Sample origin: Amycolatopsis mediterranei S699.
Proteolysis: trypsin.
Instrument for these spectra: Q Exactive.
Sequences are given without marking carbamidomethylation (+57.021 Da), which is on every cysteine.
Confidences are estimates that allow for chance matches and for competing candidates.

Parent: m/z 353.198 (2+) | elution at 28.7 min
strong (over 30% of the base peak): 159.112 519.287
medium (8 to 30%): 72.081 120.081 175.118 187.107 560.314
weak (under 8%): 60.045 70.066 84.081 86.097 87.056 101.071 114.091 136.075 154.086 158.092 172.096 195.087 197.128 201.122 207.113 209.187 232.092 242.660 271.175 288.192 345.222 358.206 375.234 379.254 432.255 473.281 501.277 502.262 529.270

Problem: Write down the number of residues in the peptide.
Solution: Peptide length = 7 residues.

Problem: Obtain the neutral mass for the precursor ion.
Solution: A neutral mass of 704.381 Da follows from (m/z − 1.00728) × 2.

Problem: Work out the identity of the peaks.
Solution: 175.118 y1 +R, 375.234 y3 +SL, 432.255 y4 +G, 519.287 y5 +S, 187.107 b2 +SV, 158.092 y1-NH3, 271.175 y2-NH3, 358.206 y3-NH3, 501.277 y5-H2O, 502.262 y5-NH3, 60.045 a1, 159.112 a2, 201.122 int(SL), 232.092 int(SGS), 72.081 V immonium, 86.097 L/I immonium

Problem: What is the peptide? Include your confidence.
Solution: SVSGSLR - 98%

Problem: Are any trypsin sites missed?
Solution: None present.

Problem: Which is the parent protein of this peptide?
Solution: ATP synthase subunit alpha (atpA, A0A9R0P570), residues 388 to 394.